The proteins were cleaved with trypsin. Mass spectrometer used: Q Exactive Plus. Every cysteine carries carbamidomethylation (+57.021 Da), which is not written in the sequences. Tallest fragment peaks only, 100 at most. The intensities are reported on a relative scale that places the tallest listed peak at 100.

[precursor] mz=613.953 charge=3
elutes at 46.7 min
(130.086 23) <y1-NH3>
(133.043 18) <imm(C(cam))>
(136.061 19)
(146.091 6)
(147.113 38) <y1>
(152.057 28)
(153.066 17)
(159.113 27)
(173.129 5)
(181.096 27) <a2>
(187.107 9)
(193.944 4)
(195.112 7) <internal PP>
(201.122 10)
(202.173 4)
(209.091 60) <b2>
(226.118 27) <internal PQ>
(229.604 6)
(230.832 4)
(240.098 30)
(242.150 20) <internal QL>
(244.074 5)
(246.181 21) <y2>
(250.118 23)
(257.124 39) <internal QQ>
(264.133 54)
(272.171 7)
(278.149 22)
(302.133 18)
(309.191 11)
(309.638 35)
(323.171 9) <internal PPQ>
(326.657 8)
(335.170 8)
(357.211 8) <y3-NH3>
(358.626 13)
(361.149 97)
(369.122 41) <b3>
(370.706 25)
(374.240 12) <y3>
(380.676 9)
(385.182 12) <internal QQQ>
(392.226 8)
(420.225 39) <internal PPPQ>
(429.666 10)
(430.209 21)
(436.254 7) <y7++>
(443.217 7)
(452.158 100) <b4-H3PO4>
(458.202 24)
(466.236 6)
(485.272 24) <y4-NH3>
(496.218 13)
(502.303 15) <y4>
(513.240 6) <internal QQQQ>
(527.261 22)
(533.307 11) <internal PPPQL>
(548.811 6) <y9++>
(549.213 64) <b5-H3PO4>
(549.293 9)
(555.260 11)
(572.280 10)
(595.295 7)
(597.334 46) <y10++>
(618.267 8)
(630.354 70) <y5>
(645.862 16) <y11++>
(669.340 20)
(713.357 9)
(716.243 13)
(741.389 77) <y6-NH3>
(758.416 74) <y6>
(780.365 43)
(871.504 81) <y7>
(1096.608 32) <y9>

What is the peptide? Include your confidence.
(-17.03)-QPCT(+79.97)PPPQLQQQQVK
Chance of being right: 99%
Could also be: none

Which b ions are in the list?
b2 and b3.

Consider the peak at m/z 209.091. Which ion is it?
m/z 209.091 is due to b2, that is, the first 2 residues (QP), charge 1+.